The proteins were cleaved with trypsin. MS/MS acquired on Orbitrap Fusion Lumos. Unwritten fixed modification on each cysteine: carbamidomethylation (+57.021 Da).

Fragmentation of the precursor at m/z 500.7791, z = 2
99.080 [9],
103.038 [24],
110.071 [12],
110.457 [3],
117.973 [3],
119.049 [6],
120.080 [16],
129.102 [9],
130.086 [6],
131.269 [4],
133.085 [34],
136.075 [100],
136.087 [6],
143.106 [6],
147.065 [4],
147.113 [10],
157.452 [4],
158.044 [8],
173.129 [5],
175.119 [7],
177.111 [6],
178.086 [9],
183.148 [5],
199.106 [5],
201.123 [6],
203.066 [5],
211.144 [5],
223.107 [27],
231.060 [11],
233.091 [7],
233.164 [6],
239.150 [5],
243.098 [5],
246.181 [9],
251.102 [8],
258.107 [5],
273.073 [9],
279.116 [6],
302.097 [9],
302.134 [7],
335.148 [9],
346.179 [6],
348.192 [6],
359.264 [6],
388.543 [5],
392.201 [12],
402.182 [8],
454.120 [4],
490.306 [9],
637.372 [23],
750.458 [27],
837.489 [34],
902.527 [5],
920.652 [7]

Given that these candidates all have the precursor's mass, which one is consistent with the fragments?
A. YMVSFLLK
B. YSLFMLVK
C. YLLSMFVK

Best fit: B
The number of matched b and y ions is 2 for A, 8 for B and 3 for C.

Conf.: 0.99
Labelled peaks: 120.080 imm. F, 129.102 y(1)-H2O, 130.086 y(1)-NH3, 136.075 imm. Y, 147.113 y(1), 173.129 SL-CO internal, 201.123 SL internal, 223.107 a(2), 233.091 b(2)-H2O, 246.181 y(2), 251.102 b(2), 279.116 FM internal, 346.179 b(3)-H2O, 348.192 SLF internal, 359.264 y(3), 392.201 LFM internal, 490.306 y(4), 637.372 y(5), 750.458 y(6), 837.489 y(7)